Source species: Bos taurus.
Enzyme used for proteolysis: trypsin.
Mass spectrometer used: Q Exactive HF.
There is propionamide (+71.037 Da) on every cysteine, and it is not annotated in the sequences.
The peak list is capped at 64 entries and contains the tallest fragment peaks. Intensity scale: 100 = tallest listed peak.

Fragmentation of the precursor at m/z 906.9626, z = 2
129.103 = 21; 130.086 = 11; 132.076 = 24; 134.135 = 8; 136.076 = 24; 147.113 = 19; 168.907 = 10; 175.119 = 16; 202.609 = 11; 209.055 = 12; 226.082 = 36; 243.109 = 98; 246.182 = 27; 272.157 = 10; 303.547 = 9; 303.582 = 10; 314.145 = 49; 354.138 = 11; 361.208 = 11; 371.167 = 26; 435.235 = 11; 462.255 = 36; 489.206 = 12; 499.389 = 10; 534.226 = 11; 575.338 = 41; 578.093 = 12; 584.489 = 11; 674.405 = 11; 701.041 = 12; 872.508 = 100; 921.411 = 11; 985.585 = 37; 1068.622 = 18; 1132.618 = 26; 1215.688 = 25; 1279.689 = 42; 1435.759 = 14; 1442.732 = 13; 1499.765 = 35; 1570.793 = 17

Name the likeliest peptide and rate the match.
NQAGYFM[+15.9949]LPTVITDVK
Chance of being right: 0.99

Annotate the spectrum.
y1-H2O = 129.103, y1-NH3 = 130.086, immonium Y = 136.076, y1 = 147.113, b2-NH3 = 226.082, b2 = 243.109, y2 = 246.182, b3 = 314.145, b4-NH3 = 354.138, y3 = 361.208, b4 = 371.167, y4 = 462.255, b5 = 534.226, y5 = 575.338, y6 = 674.405, y8 = 872.508, y9 = 985.585, y10-CH4SO = 1068.622, y10 = 1132.618, y11-CH4SO = 1215.688, y11 = 1279.689, y12 = 1442.732, y13 = 1499.765, y14 = 1570.793

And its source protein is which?
2-aminomuconic semialdehyde dehydrogenase (ALDH8A1, Q0P5F9), residues 367 to 382.